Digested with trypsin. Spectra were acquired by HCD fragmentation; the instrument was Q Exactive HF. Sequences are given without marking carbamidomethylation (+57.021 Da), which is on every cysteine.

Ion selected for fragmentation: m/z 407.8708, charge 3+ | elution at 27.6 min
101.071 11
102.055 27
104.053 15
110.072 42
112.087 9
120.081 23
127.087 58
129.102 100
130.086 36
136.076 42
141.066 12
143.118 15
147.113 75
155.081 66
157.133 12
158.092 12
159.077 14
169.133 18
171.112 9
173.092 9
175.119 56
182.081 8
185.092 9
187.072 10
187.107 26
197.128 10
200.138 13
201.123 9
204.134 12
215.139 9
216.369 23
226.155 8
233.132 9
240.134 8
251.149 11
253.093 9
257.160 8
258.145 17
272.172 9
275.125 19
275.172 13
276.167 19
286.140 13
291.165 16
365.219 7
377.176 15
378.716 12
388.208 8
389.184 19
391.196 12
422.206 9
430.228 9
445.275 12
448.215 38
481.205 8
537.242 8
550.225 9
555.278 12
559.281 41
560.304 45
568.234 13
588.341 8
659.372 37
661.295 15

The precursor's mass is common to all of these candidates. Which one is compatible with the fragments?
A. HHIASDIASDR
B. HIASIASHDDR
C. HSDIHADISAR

Chosen: A (HHIASDIASDR).

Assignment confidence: 99%
Peak annotations:
- 175.119: y1
- 377.176: y3
- 448.215: y4
- 275.125: b2
- 388.208: b3
- 661.295: b6
- 158.092: y1-NH3
- 110.072: H immonium
- 112.087: R-NH3 immonium